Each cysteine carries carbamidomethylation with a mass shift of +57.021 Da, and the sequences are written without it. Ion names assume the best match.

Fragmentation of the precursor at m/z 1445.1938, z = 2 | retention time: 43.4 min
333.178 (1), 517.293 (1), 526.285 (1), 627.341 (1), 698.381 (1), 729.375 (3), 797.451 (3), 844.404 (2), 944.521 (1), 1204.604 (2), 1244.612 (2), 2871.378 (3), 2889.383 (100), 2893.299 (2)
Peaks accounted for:
y3: 333.178
y5: 517.293
b8: 627.341
b9: 698.381
y7: 729.375
b10: 797.451
y8: 844.404
b11: 944.521
b13: 1204.604
y12: 1244.612
parent: 2889.383
Leading candidate: GAALGGVTAVFEMPNTEPTTTDPDALADK, probability 0.90
Mods: none
Elemental formula: C124H197N31O46S
Monoisotopic mass: 2888.3750 Da
Mass error: -0.7 ppm
Share of listed intensity explained: 96%
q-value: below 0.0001
Organism: Caulobacter vibrioides
Precursor neutral mass: 2888.373 Da
Order not shown by the fragments: G1-T8, E12-M13, P14-E17, P18-T21, P23-D24, A25-L26, A27-K29

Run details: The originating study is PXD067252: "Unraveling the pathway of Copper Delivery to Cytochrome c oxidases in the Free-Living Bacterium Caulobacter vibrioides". The analysed material came from Caulobacter vibrioides NA1000. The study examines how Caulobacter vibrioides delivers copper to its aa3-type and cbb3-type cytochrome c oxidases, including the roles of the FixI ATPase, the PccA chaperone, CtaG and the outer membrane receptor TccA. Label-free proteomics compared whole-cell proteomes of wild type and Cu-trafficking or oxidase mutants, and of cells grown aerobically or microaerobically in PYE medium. Sample details: strain: NA1000; material: whole cells. Proteins were digested with trypsin. The data come from timsTOF Pro.